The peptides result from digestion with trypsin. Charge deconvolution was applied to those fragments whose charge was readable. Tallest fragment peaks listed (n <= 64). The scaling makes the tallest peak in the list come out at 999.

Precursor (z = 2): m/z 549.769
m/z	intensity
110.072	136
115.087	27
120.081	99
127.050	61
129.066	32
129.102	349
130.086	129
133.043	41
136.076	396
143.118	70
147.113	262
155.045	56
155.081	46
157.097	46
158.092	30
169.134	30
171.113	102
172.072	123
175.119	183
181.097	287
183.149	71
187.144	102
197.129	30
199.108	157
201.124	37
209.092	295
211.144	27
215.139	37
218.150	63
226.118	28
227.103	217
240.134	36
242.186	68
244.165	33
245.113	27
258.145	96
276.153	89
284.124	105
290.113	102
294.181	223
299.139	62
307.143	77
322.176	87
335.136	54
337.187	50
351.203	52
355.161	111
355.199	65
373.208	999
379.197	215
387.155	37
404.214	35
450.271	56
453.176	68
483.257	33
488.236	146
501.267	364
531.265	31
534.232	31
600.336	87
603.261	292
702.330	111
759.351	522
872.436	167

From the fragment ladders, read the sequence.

Precursor neutral mass is 1097.523 Da (m/z 549.769, charge state 2+).

The y-ion series, read from the C-terminus, with a start of 19.018 (water plus a proton):
y1 147.113: +128.095 = K
y2 276.153: +129.040 = E
y3 373.208: +97.055 = P
y4 488.236: +115.028 = D
y5 603.261: +115.025 = D
y6 702.330: +99.069 = V
y7 759.351: +57.021 = G
y8 872.436: +113.085 = L/I
What is left from the last y ion to MH+: 226.09 = a gap consistent with E + P

Together the steps give <226.09>LGVDDPEK, with each open stretch written as its mass. Any L could be I.

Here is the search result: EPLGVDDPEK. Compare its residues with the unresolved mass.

226.09 Da is EP, whose residues add up to 226.095.
Peptide mass: 1097.524 Da (calculated).

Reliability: almost certain, 99%
Peak labels:
147.113	y1
276.153	y2
373.208	y3
488.236	y4
603.261	y5
702.330	y6
759.351	y7
872.436	y8
227.103	b2
129.102	y1-H2O
130.086	y1-NH3
258.145	y2-H2O
355.199	y3-H2O
209.092	b2-H2O
322.176	b3-H2O
379.197	b4-H2O
199.108	a2
143.118	LG-CO internal
157.097	GV internal
171.113	LG internal
183.149	PL-CO internal
211.144	PL internal